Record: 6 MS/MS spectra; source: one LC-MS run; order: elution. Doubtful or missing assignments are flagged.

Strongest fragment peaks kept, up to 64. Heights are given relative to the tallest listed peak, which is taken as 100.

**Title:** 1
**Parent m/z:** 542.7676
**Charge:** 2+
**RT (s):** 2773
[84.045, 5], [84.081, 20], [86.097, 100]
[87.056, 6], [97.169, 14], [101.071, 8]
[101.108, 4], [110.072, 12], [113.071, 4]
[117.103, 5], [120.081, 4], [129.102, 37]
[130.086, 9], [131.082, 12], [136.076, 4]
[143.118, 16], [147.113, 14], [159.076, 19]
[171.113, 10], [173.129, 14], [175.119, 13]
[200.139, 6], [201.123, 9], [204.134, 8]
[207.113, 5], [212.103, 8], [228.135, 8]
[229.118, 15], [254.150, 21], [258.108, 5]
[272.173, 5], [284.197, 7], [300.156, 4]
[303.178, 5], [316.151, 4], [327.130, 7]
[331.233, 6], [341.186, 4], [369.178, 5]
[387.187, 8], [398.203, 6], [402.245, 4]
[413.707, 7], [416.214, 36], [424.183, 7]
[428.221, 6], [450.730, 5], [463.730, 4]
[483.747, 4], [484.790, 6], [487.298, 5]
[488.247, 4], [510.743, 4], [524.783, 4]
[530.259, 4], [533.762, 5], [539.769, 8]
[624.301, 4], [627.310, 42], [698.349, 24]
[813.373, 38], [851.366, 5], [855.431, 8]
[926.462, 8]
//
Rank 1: ASIDAPNPN[Deamidated]GK (prob. 0.95)
Molecular formula: C45H73N13O18
Error: +0.9 ppm
Residues whose order the peaks leave open: A1-S2, P8-N9
Fragment assignments: 147.11 is y1+, 204.13 is y2+, 416.21 is y4+, 530.26 is y5+, 627.31 is y6+, 698.35 is y7+, 813.37 is y8+, 926.46 is y9+, 463.73 is y9++, 159.08 is b2+, 387.19 is b4+, 129.10 is y1-H2O+, 130.09 is y1-NH3+, 398.20 is y4-H2O+, 254.15 is b3-H2O+, 369.18 is b4-H2O+, 131.08 is a2+, 533.76 is precursor-H2O++, 173.13 is int(SI-CO), 201.12 is int(SI), 212.10 is int(PN), 229.12 is int(ID), 300.16 is int(IDA), 316.15 is int(SID), 327.13 is int(NPN[Deamidated]), 424.18 is int(PNPN[Deamidated]), 84.08 is imm. K-NH3, 86.10 is imm. L/I, 87.06 is imm. N, 101.11 is imm. K

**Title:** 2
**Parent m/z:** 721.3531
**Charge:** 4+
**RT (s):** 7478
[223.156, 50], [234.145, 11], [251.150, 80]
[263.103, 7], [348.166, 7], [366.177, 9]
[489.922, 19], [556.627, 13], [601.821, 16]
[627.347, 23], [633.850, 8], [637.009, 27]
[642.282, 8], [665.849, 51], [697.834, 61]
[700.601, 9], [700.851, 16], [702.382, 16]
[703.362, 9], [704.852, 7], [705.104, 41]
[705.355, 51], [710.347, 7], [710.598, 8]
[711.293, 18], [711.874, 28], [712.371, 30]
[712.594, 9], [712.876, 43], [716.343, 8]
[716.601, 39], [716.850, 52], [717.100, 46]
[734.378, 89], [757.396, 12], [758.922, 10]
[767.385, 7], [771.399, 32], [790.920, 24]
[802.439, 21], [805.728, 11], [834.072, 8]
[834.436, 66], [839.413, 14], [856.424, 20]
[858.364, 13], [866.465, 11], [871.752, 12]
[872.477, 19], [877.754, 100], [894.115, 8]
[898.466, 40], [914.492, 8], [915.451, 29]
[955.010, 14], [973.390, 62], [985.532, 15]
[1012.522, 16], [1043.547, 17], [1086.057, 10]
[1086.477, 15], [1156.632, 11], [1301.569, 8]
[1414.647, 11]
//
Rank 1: HLDTDEFDLQSLHQSQRPM[Oxidation]TLPTR with an M+1 precursor (prob. 0.90); alternatively HLDTDEFDLQSLHQSQRP[Oxidation]MTLPTR with an M+1 precursor (prob. 0.10)
The peaks do not settle the modification site.
Molecular formula: C122H193N37O42S
Protein's organism: Drosophila melanogaster
Residues whose order the peaks leave open: S15-R24
Fragment assignments, taking the likeliest candidate: 601.82 is y10++, 665.85 is y11++, 489.92 is y12+++, 790.92 is y13++, 834.44 is y14++, 556.63 is y14+++, 898.47 is y15++, 955.01 is y16++, 637.01 is y16+++, 1012.52 is y17++, 1086.06 is y18++, 767.39 is y19+++, 805.73 is y20+++, 839.41 is y21+++, 877.75 is y22+++, 915.45 is y23+++, 251.15 is b2+, 366.18 is b3+, 711.29 is b6+, 858.36 is b7+, 973.39 is b8+, 1086.48 is b9+, 1301.57 is b11+, 1414.65 is b12+, 633.85 is y11-CH4SO++, 758.92 is y13-CH4SO++, 802.44 is y14-CH4SO++, 866.47 is y15-CH4SO++, 348.17 is b3-H2O+, 642.28 is b11-H2O++, 223.16 is a2+, 705.10 is precursor-CH4SO++++, 716.60 is precursor-H2O++++, 716.85 is precursor-NH3++++, 263.10 is int(FD), 705.36 is precursor-CH4SO++++ M+1, 717.10 is precursor-NH3++++ M+1

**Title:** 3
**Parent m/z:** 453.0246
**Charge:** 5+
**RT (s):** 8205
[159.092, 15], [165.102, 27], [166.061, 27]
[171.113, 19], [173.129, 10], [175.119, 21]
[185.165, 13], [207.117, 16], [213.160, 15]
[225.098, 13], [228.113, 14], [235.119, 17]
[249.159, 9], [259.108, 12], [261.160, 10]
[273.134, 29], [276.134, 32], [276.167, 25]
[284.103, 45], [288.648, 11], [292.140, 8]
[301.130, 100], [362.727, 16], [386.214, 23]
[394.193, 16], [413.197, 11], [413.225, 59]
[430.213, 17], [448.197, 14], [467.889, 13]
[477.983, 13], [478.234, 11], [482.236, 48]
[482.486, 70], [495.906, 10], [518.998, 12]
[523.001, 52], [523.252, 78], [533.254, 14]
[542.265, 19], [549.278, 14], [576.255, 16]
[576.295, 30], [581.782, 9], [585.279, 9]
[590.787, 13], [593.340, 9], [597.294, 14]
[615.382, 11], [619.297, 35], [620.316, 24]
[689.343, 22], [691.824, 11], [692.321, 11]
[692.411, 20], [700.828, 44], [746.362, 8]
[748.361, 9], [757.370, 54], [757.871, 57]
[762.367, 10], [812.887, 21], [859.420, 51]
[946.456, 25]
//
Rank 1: GIYHFQLYGPHSPWYHTR with an M+2 precursor (prob. 0.99)
Molecular formula: C109H143N29O25
Protein's organism: Drosophila melanogaster
Residues whose order the peaks leave open: G1-I2, Y3-Q6, L7-Y8
Fragment assignments: 175.12 is y1+, 276.17 is y2+, 413.23 is y3+, 207.12 is y3++, 576.30 is y4+, 288.65 is y4++, 762.37 is y5+, 859.42 is y6+, 430.21 is y6++, 946.46 is y7+, 542.27 is y8++, 590.79 is y9++, 394.19 is y9+++, 619.30 is y10++, 413.20 is y10+++, 757.37 is y12++, 171.11 is b2+, 746.36 is b6+, 533.25 is y8-H2O++, 581.78 is y9-H2O++, 748.36 is y12-H2O++, 812.89 is y13-NH3++, 692.32 is b12-NH3++, 292.14 is int(GPH), 448.20 is int(YHF), 576.26 is int(YHFQ), 159.09 is imm. W, 757.87 is y12++ M+1

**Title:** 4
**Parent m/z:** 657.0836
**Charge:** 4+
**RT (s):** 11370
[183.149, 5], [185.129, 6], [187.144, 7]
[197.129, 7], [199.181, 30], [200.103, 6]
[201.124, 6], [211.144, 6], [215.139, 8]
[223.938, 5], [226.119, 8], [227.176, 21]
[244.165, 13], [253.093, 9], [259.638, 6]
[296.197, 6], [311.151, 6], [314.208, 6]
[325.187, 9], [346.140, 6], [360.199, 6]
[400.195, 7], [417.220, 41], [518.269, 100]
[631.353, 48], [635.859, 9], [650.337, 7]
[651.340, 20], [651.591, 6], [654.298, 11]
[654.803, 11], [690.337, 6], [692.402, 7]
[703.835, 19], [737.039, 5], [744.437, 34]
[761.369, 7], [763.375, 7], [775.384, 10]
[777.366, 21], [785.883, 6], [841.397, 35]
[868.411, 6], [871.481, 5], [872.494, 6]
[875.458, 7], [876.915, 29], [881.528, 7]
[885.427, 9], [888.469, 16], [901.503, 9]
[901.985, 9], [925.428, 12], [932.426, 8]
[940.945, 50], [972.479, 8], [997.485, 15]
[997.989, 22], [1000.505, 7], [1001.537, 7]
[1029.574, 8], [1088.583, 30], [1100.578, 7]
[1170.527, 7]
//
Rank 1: HDWQNTQFLHVFQAQLITGGQR with an M+1 precursor (prob. 0.99)
Molecular formula: C118H174N36O33
Protein's organism: Drosophila melanogaster
Residues whose order the peaks leave open: H1-D2, W3-L9, G20-R22
Fragment assignments: 360.20 is y3+, 417.22 is y4+, 518.27 is y5+, 259.64 is y5++, 631.35 is y6+, 744.44 is y7+, 872.49 is y8+, 253.09 is b2+, 1170.53 is b9+, 654.30 is b10++, 703.84 is b11++, 777.37 is b12++, 841.40 is b13++, 876.92 is b14++, 940.95 is b15++, 997.49 is b16++, 400.20 is y4-NH3+, 868.41 is b14-NH3++, 932.43 is b15-NH3++, 187.14 is int(IT-CO), 197.13 is int(IT-H2O), 199.18 is int(LI-CO), 200.10 is int(QA), 215.14 is int(IT), 227.18 is int(LI), 654.80 is b10++ M+1, 997.99 is b16++ M+1

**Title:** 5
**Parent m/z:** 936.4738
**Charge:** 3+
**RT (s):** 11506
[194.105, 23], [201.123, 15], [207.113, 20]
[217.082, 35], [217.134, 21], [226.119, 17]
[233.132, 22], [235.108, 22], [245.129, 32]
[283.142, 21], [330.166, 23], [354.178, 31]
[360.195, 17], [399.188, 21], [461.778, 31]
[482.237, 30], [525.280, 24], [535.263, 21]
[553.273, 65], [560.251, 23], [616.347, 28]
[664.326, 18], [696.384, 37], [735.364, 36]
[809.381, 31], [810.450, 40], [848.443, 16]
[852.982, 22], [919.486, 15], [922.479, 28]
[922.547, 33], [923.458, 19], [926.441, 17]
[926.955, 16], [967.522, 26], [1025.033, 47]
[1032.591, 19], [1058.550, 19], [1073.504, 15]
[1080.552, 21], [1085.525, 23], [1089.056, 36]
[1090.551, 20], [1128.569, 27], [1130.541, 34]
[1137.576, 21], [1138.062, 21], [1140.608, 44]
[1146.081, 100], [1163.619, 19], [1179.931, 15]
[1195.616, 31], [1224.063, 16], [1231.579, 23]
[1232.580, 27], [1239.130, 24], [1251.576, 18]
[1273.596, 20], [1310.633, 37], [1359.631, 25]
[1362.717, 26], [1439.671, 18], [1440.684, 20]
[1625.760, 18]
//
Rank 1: SELSVNQDNDNLVTLVHTVSFYRR with an M+1 precursor (prob. 0.90)
Molecular formula: C121H192N36O41
Protein's organism: Drosophila melanogaster
Residues whose order the peaks leave open: S1-E2, N9-D10, N11-R24
Fragment assignments: 852.98 is y14++, 967.52 is y16++, 1025.03 is y17++, 1089.06 is y18++, 1146.08 is y19++, 1195.62 is y20++, 1239.13 is y21++, 217.08 is b2+, 330.17 is b3+, 1080.55 is y18-NH3++, 1137.58 is y19-NH3++, 399.19 is b4-H2O+, 1625.76 is b15-NH3+

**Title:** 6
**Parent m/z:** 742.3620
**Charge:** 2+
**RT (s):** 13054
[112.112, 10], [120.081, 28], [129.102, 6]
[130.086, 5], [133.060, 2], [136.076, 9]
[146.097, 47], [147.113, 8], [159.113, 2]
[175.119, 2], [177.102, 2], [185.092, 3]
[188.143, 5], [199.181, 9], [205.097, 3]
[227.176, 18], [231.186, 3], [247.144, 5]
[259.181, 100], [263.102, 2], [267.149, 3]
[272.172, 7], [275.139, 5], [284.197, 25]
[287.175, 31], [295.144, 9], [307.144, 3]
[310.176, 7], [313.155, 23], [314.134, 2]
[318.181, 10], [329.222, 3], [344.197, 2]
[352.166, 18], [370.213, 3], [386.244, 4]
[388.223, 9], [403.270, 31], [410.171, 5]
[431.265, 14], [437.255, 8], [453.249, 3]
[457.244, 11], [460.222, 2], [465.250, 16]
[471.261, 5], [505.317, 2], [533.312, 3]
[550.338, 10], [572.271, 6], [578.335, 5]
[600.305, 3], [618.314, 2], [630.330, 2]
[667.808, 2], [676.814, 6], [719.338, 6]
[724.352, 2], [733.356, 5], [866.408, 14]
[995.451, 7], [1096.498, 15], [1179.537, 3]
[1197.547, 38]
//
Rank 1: [Delta:H(2)C(2)]-LFTTEFFDFYK (prob. 0.75)
Fragment assignments: 147.11 is y1+, 310.18 is y2+, 457.24 is y3+, 572.27 is y4+, 719.34 is y5+, 866.41 is y6+, 995.45 is y7+, 1096.50 is y8+, 1197.55 is y9+, 287.18 is b2+, 388.22 is b3+, 618.31 is b5+, 129.10 is y1-H2O+, 130.09 is y1-NH3+, 1179.54 is y9-H2O+, 370.21 is b3-H2O+, 471.26 is b4-H2O+, 600.31 is b5-H2O+, 112.11 is a1+, 259.18 is a2+, 733.36 is precursor-H2O++, 263.10 is int(FD), 267.15 is int(FF-CO), 295.14 is int(FF), 410.17 is int(FFD), 120.08 is imm. F, 136.08 is imm. Y

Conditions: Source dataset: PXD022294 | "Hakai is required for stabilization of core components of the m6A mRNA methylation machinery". Sample from Drosophila melanogaster. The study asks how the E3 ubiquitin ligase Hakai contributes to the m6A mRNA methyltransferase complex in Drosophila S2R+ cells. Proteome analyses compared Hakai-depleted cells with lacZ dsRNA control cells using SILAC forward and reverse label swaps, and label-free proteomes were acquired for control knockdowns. Recorded for this sample: strain: S2R+; material: cells; genotype: control knockdown (lacZ dsRNA). The digest was prepared with trypsin. The spectra come from Q Exactive Plus, and fragmentation was by HCD.